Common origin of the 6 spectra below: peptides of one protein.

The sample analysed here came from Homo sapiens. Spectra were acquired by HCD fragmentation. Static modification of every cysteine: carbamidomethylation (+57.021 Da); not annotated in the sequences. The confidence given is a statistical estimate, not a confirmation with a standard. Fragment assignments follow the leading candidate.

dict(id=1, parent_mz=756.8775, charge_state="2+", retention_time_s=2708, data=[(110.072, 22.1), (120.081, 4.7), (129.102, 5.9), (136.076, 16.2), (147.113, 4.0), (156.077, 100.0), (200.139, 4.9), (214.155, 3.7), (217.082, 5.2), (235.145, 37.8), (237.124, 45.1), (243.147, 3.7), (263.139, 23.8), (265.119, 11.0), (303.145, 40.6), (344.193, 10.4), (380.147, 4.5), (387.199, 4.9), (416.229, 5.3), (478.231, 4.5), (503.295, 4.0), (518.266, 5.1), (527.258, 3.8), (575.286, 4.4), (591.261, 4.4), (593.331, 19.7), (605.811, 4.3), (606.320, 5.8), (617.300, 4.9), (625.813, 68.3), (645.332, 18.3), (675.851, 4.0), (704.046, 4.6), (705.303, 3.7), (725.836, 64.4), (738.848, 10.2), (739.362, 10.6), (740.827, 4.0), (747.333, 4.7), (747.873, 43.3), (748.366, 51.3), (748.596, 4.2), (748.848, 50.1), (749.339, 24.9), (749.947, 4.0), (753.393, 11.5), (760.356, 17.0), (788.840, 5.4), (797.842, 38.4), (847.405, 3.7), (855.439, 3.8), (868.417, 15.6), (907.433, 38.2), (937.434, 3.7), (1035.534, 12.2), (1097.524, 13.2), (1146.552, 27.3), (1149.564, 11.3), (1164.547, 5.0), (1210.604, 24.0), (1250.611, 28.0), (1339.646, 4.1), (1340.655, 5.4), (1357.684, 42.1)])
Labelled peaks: 156.08 [y1 +H] | 303.15 [y2 +F] | 416.23 [y3 +L] | 645.33 [y5 +TQ] | 760.36 [y6 +D] | 907.43 [y7 +F] | 1035.53 [y8 +K] | 518.27 [y8(2+)] | 1149.56 [y9 +N] | 575.29 [y9(2+)] | 1250.61 [y10 +T] | 625.81 [y10(2+)] | 263.14 [b2 +YV] | 478.23 [b4 +TN] | 606.32 [b5 +K] | 753.39 [b6 +F] | 868.42 [b7 +D] | 1097.52 [b9 +TQ] | 1210.60 [b10 +L] | 605.81 [b10(2+)] | 1357.68 [b11 +F] | 527.26 [y4-NH3] | 617.30 [y10-NH3(2+)] | 1339.65 [b11-H2O] | 1340.66 [b11-NH3] | 235.15 [a2] | 747.87 [prec-H2O(2+)] | 748.37 [prec-NH3(2+)] | 217.08 [int(DT)] | 344.19 [int(TNK)] | 110.07 [Imm-H] | 120.08 [Imm-F] | 136.08 [Imm-Y]
Candidate sequences:
  YVTNKFDTQLFH (0.99)

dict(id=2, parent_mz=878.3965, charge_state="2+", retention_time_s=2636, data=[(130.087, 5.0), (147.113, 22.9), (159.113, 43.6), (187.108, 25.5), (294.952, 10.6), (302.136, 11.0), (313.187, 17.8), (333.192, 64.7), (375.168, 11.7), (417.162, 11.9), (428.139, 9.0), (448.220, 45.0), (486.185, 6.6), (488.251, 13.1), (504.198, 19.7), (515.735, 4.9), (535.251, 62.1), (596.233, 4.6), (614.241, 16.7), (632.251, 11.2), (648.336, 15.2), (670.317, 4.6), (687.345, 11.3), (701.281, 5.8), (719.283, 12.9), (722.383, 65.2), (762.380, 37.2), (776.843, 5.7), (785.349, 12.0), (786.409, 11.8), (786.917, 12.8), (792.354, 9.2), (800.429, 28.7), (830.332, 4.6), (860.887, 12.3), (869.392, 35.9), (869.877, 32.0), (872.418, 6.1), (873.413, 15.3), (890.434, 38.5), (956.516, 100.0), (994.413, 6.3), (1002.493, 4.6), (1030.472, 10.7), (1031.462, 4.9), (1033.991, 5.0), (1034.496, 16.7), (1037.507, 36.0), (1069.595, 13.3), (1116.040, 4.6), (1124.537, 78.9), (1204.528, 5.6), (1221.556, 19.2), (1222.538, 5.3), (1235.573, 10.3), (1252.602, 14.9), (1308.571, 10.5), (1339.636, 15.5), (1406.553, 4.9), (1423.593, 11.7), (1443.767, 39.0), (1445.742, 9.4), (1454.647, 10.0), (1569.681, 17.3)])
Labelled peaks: 147.11 [y1 +K] | 333.19 [y2 +W] | 448.22 [y3 +N[+0.9840]] | 535.25 [y4 +S] | 648.34 [y5 +L] | 762.38 [y6 +N] | 890.43 [y7 +Q] | 1037.51 [y8 +F] | 1124.54 [y9 +S] | 1252.60 [y10 +Q] | 1339.64 [y11 +S] | 670.32 [y11(2+)] | 1454.65 [y12 +D] | 1569.68 [y13 +D] | 785.35 [y13(2+)] | 187.11 [b2 +SV] | 302.14 [b3 +D] | 417.16 [b4 +D] | 504.20 [b5 +S] | 632.25 [b6 +Q] | 719.28 [b7 +S] | 994.41 [b9 +FQ] | 1308.57 [b12 +NLS] | 1423.59 [b13 +N[+0.9840]] | 130.09 [y1-NH3] | 872.42 [y7-H2O] | 873.41 [y7-NH3] | 1235.57 [y10-NH3] | 486.19 [b5-H2O] | 614.24 [b6-H2O] | 701.28 [b7-H2O] | 159.11 [a2] | 869.39 [prec-H2O(2+)] | 869.88 [prec-NH3(2+)]
Candidate sequences:
  SVDDSQSFQNLSN[+0.9840]WK (0.99)

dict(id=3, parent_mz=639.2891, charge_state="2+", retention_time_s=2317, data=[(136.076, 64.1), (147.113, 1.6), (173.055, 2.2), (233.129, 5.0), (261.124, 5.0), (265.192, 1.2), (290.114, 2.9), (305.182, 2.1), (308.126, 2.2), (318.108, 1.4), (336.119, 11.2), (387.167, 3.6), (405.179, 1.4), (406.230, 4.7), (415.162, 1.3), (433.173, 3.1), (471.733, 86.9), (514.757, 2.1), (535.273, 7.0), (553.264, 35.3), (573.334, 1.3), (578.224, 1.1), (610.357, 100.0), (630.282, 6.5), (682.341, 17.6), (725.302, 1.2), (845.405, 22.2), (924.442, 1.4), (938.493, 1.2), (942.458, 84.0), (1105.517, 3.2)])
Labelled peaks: 147.11 [y1 +K] | 305.18 [y3 +SA] | 406.23 [y4 +T] | 535.27 [y5 +E] | 682.34 [y6 +F] | 845.41 [y7 +Y] | 942.46 [y8 +P] | 471.73 [y8(2+)] | 1105.52 [y9 +Y] | 553.26 [y9(2+)] | 173.06 [b2 +GD] | 336.12 [b3 +Y] | 433.17 [b4 +P] | 924.44 [y8-H2O] | 318.11 [b3-H2O] | 415.16 [b4-H2O] | 578.22 [b5-H2O] | 308.13 [a3] | 405.18 [a4] | 630.28 [prec-H2O(2+)] | 233.13 [int(YP-CO)] | 261.12 [int(YP)] | 136.08 [Imm-Y]
Candidate sequences:
  GDYPYFETSAK (0.99)

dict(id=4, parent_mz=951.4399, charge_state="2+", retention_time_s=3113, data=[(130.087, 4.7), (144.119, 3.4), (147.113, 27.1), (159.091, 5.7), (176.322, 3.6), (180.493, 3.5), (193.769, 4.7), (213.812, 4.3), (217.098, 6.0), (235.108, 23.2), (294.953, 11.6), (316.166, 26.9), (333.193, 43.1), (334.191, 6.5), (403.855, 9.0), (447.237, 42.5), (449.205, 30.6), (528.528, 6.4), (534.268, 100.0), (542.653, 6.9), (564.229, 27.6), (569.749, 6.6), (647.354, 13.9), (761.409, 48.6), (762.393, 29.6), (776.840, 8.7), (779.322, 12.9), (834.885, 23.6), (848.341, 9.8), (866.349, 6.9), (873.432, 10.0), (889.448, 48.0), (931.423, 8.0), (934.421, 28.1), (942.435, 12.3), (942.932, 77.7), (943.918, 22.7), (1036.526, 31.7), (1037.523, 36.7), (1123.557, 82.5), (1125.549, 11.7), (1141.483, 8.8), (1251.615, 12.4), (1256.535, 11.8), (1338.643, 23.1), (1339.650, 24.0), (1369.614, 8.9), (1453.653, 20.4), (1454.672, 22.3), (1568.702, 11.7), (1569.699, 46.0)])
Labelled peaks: 147.11 [y1 +K] | 333.19 [y2 +W] | 447.24 [y3 +N] | 534.27 [y4 +S] | 647.35 [y5 +L] | 889.45 [y7 +QN] | 1036.53 [y8 +F] | 1123.56 [y9 +S] | 1251.62 [y10 +Q] | 1338.64 [y11 +S] | 1568.70 [y13 +DD] | 235.11 [b2 +FS] | 449.21 [b4 +VD] | 564.23 [b5 +D] | 779.32 [b7 +SQ] | 866.35 [b8 +S] | 1141.48 [b10 +FQ] | 1569.70 [b14] | 130.09 [y1-NH3] | 217.10 [b2-H2O] | 316.17 [b3-H2O] | 848.34 [b8-H2O] | 942.44 [prec-H2O(2+)] | 942.93 [prec-NH3(2+)] | 159.09 [Imm-W] | 1037.52 [y8 isotope] | 1339.65 [y11 isotope]
Candidate sequences:
  FSVDDSQSFQNLSNWK (0.99)

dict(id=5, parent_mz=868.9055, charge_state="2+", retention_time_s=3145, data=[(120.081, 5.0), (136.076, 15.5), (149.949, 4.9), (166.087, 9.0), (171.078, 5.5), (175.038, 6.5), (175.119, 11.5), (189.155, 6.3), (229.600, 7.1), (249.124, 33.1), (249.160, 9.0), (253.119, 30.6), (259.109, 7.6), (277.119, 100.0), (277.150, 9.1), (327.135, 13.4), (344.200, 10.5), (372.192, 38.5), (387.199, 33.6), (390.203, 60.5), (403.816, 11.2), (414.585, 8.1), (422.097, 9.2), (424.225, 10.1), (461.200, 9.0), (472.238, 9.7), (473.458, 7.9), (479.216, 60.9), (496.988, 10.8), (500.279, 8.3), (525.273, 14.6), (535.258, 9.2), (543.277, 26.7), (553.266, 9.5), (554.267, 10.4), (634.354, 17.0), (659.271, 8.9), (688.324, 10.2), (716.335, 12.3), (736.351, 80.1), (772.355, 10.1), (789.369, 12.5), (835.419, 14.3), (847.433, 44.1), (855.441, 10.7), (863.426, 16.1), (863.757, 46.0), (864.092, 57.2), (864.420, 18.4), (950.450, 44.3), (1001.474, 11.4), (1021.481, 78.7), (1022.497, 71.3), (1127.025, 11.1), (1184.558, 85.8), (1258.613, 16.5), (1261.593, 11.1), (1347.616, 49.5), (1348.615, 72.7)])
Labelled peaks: 166.09 [y1 +F] | 253.12 [y2 +S] | 479.22 [y4 +PE] | 736.35 [y6 +KE] | 835.42 [y7 +V] | 950.45 [y8 +D] | 1021.48 [y9 +A] | 1184.56 [y10 +Y] | 1347.62 [y11 +Y] | 277.12 [b2 +EF] | 390.20 [b3 +I] | 553.27 [b4 +Y] | 716.34 [b5 +Y] | 1001.47 [b8 +ADV] | 1258.61 [b10 +KE] | 461.20 [y4-H2O] | 259.11 [b2-H2O] | 372.19 [b3-H2O] | 535.26 [b4-H2O] | 249.12 [a2] | 525.27 [a4] | 327.14 [int(YY)] | 424.23 [int(FIY)] | 120.08 [Imm-F] | 136.08 [Imm-Y] | 1348.62 [y11 isotope]
Candidate sequences:
  EFIYYADVKEPESF (0.99)

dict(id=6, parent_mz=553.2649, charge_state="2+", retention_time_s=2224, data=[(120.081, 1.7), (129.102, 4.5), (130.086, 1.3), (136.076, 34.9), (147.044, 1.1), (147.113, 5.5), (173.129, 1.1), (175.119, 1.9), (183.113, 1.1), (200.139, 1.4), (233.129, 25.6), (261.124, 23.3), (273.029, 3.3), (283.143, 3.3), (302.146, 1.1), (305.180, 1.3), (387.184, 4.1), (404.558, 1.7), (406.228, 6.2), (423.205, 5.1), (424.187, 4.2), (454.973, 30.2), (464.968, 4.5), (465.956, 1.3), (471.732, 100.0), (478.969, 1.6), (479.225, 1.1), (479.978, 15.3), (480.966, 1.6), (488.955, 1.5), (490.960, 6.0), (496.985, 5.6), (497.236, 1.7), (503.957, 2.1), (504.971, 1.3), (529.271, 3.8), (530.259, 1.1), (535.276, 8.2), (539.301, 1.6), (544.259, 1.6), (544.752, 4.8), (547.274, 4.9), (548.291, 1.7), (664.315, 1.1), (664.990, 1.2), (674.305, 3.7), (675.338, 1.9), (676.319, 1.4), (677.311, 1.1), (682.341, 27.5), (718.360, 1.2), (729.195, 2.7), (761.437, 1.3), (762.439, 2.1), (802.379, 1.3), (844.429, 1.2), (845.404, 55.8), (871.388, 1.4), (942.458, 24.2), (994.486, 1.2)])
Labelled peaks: 147.11 [y1 +K] | 305.18 [y3 +SA] | 406.23 [y4 +T] | 535.28 [y5 +E] | 682.34 [y6 +F] | 845.40 [y7 +Y] | 423.21 [y7(2+)] | 942.46 [y8 +P] | 471.73 [y8(2+)] | 261.12 [b2 +YP] | 424.19 [b3 +Y] | 129.10 [y1-H2O] | 130.09 [y1-NH3] | 200.14 [y2-H2O] | 233.13 [a2] | 544.26 [prec-H2O(2+)] | 544.75 [prec-NH3(2+)] | 120.08 [Imm-F] | 136.08 [Imm-Y]
Candidate sequences:
  YPYFETSAK (0.99)

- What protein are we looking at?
  Ras-related protein Rab-9A (RAB9A, P51151).

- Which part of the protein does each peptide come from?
  YVTNKFDTQLFH (27-38), FSVDDSQSFQNLSNWK (87-102), SVDDSQSFQNLSNWK (88-102), EFIYYADVKEPESF (104-117), GDYPYFETSAK (146-156), YPYFETSAK (148-156).

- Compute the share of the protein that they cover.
  26% coverage, from 53 of 201 residues.